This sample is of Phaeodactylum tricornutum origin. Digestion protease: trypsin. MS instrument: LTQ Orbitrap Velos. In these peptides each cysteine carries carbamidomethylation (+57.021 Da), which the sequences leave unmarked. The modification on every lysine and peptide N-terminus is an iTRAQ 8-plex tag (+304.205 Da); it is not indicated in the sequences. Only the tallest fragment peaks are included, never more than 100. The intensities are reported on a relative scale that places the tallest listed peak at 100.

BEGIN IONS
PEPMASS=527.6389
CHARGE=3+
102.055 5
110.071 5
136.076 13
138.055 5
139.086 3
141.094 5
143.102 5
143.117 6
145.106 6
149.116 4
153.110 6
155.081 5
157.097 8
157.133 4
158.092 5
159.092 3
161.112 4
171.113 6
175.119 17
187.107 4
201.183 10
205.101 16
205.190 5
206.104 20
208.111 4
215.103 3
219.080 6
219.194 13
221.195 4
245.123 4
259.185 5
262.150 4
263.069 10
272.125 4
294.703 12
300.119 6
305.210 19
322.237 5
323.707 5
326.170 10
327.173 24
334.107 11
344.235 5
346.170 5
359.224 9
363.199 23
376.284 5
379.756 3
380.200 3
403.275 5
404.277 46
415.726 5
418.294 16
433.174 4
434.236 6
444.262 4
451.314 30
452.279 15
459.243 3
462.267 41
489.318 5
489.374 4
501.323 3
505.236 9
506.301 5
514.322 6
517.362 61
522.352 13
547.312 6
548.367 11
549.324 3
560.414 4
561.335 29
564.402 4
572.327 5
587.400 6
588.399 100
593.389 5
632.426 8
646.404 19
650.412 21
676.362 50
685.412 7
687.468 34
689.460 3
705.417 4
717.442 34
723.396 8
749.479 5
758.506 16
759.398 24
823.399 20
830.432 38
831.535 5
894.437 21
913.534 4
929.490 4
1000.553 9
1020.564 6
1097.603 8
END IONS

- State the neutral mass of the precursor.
  1579.895 Da, the result of (m/z minus 1.00728) times 3.

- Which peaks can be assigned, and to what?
  175.119 y1
262.150 y2
363.199 y3
462.267 y4
561.335 y5
676.362 y6
823.399 y7
894.437 y8
404.277 b1
517.362 b2
588.399 b3
687.468 b4
758.506 b5
1020.564 b7
158.092 y1-NH3
245.123 y2-NH3
346.170 y3-NH3
444.262 y4-H2O
759.398 y7-CH4SO
830.432 y8-CH4SO
376.284 a1
489.374 a2
560.414 a3
506.301 prec-CH4SO 3+
143.117 int AV-CO
171.113 int AV
187.107 int DV-CO
215.103 int DV
219.080 int AM(+15.99)
263.069 int M(+15.99)D
334.107 int AM(+15.99)D
433.174 int VAM(+15.99)D
305.210 tag ion

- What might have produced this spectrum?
  VLAVAM(+15.99)DVVTSR (99%)

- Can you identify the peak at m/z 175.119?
  m/z 175.119 represents y1, namely the last residue (R), charge 1+.